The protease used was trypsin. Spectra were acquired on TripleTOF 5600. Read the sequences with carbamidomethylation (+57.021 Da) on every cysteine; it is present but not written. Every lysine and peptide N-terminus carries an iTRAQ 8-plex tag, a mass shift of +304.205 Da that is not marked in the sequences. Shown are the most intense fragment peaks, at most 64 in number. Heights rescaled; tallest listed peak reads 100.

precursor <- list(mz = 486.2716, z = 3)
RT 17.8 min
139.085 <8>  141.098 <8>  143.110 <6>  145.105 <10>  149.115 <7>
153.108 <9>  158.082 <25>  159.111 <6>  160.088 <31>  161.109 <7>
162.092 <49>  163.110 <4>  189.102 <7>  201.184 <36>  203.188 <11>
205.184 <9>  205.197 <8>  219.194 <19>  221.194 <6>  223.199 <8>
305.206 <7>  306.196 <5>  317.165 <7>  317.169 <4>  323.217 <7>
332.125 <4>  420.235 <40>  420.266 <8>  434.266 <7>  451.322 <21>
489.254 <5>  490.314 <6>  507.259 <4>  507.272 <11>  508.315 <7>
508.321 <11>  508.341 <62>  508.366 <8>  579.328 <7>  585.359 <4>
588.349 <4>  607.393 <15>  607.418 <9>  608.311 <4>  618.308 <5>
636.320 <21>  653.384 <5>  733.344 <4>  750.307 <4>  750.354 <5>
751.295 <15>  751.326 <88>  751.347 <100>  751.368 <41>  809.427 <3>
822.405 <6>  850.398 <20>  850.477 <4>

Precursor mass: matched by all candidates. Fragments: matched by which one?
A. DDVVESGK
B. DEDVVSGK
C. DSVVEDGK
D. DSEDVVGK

DSEDVVGK, choice D. b and y ions that find a matching peak: 3 for A, 3 for B, 4 for C and 8 for D.

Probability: 0.99
Fragment assignments:
420.235: b(1)+
451.322: y(1)+
489.254: b(2)-H2O+
507.272: b(2)+
508.341: y(2)+
607.418: y(3)+
608.311: a(3)+
618.308: b(3)-H2O+
636.320: b(3)+
733.344: b(4)-H2O+
751.347: b(4)+
850.398: b(5)+